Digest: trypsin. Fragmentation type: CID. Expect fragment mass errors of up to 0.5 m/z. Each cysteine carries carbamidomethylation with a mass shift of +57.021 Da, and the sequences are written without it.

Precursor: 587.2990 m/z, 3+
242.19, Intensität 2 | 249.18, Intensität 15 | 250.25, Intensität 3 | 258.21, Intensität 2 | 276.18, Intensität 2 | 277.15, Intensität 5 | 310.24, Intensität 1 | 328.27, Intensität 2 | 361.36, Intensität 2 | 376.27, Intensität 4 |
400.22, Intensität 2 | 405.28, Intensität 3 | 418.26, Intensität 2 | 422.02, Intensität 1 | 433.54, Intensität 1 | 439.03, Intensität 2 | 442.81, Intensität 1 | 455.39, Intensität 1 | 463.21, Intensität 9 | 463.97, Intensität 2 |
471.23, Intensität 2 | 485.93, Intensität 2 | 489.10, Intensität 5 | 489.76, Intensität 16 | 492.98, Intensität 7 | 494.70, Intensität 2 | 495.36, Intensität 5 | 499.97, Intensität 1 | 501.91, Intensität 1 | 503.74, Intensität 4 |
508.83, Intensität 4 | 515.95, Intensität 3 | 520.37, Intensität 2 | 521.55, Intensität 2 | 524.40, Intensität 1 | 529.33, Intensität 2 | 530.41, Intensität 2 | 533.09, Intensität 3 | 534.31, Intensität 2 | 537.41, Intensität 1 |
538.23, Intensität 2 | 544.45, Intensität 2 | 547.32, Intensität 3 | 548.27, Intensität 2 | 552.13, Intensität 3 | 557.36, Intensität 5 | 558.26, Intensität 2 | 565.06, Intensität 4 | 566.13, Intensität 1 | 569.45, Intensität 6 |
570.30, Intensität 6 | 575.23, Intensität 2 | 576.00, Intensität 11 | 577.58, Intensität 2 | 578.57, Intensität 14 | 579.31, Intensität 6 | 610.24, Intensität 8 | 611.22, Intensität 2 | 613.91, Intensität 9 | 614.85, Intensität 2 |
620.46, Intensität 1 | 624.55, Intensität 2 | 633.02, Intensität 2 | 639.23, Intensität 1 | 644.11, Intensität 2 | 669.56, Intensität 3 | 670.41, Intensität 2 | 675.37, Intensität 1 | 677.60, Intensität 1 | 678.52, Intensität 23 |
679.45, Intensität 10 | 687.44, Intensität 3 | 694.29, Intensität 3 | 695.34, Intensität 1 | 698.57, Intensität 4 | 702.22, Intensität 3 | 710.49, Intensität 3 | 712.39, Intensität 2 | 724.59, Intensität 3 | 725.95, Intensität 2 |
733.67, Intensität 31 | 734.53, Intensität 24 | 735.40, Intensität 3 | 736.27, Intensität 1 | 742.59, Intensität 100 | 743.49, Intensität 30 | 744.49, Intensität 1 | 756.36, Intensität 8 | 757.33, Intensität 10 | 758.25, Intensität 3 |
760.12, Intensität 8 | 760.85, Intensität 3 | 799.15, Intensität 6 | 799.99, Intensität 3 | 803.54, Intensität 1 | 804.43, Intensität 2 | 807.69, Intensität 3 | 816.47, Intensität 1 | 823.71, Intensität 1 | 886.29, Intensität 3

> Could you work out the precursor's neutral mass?
1758.875 Da, from (m/z − 1.00728) × 3.

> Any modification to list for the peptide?
No reportable modification.

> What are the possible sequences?
YIQELESHVKQEEK
Estimated probability: 0.99

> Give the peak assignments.
249.18 a2
276.18 y2
277.15 b2
557.36 y9^2+
613.91 y10^2+
678.52 y11^2+ or b11^2+
742.59 y12^2+
760.12 y6

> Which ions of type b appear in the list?
b2.

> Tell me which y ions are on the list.
y2, y6, y9, y10 and y12.

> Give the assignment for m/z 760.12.
It is y6 at m/z 760.12: the last 6 residues (VKQEEK), charge 1+.

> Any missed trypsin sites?
Total missed: 1 (after K10).